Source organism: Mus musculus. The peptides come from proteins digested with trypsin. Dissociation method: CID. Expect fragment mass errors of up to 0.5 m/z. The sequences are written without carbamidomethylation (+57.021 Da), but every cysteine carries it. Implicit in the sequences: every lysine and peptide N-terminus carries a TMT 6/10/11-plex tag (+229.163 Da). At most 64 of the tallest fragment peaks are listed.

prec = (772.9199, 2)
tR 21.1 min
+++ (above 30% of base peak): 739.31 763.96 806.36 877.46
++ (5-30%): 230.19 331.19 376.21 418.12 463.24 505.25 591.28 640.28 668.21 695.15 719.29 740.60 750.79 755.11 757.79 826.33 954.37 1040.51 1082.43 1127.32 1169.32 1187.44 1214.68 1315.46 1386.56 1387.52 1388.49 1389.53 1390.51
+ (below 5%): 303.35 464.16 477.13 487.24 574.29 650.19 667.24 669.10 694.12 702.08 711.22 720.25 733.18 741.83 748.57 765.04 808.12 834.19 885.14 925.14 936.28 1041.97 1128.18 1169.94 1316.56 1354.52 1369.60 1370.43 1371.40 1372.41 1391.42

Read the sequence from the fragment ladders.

The precursor sits at m/z 772.9199 with charge 2+, so the neutral mass is 1543.825 Da.

With water plus a proton (19.018) as the starting point, the y ladder from the C-terminus reads:
y1 376.21: +357.19 = K(+229.16)
y2 463.24: +87.03 = S
y3 591.28: +128.04 = Q
y4 719.29: +128.01 = Q
y5 806.36: +87.07 = S
y6 877.46: +71.10 = A
y7 1040.51: +163.05 = Y
y9 1214.68: +174.17 = possibly S + S
MH+ minus the last y ion: 330.15 = T with the terminal +229.16

In the b series, reading runs from the N-terminus and begins at a proton (1.007):
b1 331.19: +330.18 = T with the terminal +229.16
b2 418.12: +86.93 = S
b3 505.25: +87.13 = S
b4 668.21: +162.96 = Y
b5 739.31: +71.10 = A
b6 826.33: +87.02 = S
b7 954.37: +128.04 = Q
b8 1082.43: +128.06 = Q
Mass difference, last b ion to MH+ minus H2O: 444.39 = a gap that may be K(+229.16) + S (this step gives no order)

The spectrum is assigned to TSSYASQQSK, calculated mass 1543.825 Da.

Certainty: almost certain, 99%
Explained peaks: 376.21 -> y1, 463.24 -> y2, 591.28 -> y3, 719.29 -> y4, 806.36 -> y5, 877.46 -> y6, 1040.51 -> y7, 1214.68 -> y9, 331.19 -> b1, 418.12 -> b2, 505.25 -> b3, 668.21 -> b4, 739.31 -> b5, 826.33 -> b6, 954.37 -> b7, 1082.43 -> b8, 574.29 -> y3-NH3, 487.24 -> b3-H2O, 650.19 -> b4-H2O, 477.13 -> a3, 640.28 -> a4, 711.22 -> a5, 763.96 -> precursor-H2O++, 464.16 -> y2 isotope, 669.10 -> b4 isotope, 720.25 -> y4 isotope